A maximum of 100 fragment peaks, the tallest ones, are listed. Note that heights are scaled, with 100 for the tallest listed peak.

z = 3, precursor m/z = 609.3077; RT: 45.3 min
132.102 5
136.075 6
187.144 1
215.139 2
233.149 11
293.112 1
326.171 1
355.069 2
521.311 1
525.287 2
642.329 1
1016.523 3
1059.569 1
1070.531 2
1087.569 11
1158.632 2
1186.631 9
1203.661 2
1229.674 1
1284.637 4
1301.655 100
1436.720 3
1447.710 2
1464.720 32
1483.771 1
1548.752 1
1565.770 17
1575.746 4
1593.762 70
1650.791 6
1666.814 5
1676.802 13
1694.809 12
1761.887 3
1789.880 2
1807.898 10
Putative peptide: RPRDSQLYAVDYETL, 0.99
Modifications: none; Protein: Small ribosomal subunit protein mS34 (MRPS34, P82930); Precursor neutral mass: 1824.901 Da
Peak identities: 132.102 -> y1 | 233.149 -> y2 | 525.287 -> b4 | 1016.523 -> b8 | 1087.569 -> b9 | 1186.631 -> b10 | 1301.655 -> b11 | 1464.720 -> b12 | 1593.762 -> b13 | 1694.809 -> b14 | 215.139 -> y2-H2O | 1070.531 -> b9-NH3 | 1284.637 -> b11-NH3 | 642.329 -> b11-H2O 2+ | 1575.746 -> b13-H2O | 1676.802 -> b14-H2O | 1059.569 -> a9 | 1158.632 -> a10 | 1436.720 -> a12 | 1565.770 -> a13 | 1666.814 -> a14 | 293.112 -> YE internal | 136.075 -> imm(Y)

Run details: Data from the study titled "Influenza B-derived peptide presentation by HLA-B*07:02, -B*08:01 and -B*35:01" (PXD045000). Taxonomy: Homo sapiens. Sample conditions: strain: C1R.B*07:02; material: B-lymphoblastoid cells; genotype: transfected with HLA-B*07:02; treatment: uninfected; extract: HLA class I peptides immunopurified with W6/32 antibody; fraction: pool 1. The peptides were analyzed without enzymatic digestion. Instrument of acquisition: Q Exactive.